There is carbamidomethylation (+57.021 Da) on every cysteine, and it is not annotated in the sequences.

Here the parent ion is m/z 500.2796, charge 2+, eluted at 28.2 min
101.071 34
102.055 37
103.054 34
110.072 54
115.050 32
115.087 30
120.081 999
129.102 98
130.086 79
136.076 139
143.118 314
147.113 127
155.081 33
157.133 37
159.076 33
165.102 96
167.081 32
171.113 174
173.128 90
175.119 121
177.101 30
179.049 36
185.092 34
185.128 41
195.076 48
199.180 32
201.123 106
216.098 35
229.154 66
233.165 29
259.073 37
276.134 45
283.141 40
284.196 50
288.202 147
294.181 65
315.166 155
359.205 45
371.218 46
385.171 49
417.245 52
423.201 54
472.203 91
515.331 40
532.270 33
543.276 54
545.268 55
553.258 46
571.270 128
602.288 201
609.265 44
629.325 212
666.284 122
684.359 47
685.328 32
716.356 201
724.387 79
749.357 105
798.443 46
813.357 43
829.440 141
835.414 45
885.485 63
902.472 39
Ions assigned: y1 +R 175.119, y2 +I 288.202, y3 +E 417.245, y4 +D 532.270, y5 +P 629.325, y5 2+ 315.166, y6 +S 716.356, y7 +L 829.440, b2 +GI 171.113, b3 +L 284.196, a2 143.118, imm. E 102.055
Peptide call: GILSPDEIR
Confidence: 99%
Molecular formula: C43H74N12O15; Calculated monoisotopic mass: 998.5397 Da; Precursor error: +5.0 ppm; Share of listed intensity explained: 29%; Bonds covered: 7 of 8; Peptide ends: one end was not made by the enzyme

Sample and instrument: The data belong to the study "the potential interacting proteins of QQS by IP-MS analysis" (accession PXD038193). Organism(s): Arabidopsis thaliana. Anthers at flower stages 12-15 were collected; proteins were immunoprecipitated via the FLAG or GFP tag and analysed by LC-MS/MS on an LTQ instrument. Sample details: material: anthers; time: flower stage 12-15; genotype: QQS overexpression (35S:QQS-GFP); extract: anti-GFP immunoprecipitation. Peptides were produced with trypsin as the protease. For these measurements the instrument was LTQ and fragmentation was done by HCD.